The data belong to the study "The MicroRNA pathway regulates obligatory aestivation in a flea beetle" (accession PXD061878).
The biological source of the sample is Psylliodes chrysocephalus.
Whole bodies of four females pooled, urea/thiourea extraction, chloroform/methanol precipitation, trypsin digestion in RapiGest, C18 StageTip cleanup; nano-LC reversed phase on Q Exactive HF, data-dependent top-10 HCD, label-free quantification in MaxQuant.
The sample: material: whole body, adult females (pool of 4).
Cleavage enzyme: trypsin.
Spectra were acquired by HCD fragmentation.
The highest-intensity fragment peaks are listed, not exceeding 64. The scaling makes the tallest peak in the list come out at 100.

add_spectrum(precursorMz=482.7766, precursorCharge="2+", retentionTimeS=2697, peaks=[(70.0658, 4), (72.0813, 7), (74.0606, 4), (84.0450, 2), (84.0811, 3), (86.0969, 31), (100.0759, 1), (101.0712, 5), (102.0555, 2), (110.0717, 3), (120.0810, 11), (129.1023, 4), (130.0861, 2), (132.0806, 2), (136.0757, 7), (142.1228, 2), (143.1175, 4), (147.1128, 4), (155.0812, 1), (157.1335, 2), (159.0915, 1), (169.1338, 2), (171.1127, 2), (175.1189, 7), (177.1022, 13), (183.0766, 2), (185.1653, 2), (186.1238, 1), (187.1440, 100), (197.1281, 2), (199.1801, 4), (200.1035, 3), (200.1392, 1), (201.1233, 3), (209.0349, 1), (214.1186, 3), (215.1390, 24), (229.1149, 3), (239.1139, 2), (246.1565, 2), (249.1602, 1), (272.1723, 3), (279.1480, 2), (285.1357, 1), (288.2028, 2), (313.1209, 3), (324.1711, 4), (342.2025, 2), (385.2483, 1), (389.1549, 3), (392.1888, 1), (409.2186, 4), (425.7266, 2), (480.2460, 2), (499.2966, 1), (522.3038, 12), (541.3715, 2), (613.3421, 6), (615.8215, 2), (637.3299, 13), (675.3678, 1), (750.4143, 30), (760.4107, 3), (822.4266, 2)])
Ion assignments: y1 at 175.1189; y2 at 246.1565; y3 at 409.2186; y4 at 522.3038; y5 at 637.3299; y6 at 750.4143; b2 at 215.1390; y3-17 at 392.1888; b2-18 at 197.1281; a1 at 74.0606; a2 at 187.1440; internal ILD at 342.2025; immonium L/I at 86.0969; immonium Y at 136.0757
Putative IDs:
* TILDLYAR [almost certain]
PTMs: none
Formula: C44H73N11O13
Theoretical neutral mass: 963.5389 Da
Share of listed intensity explained: 62%
Protein: Bifunctional glutamate/proline--tRNA ligase (PSYICH_LOCUS12295, A0A9P0GDY6)
Position in protein: 1310-1317
Species: Psylliodes chrysocephalus
Order not fixed by the main ion series: T1-I2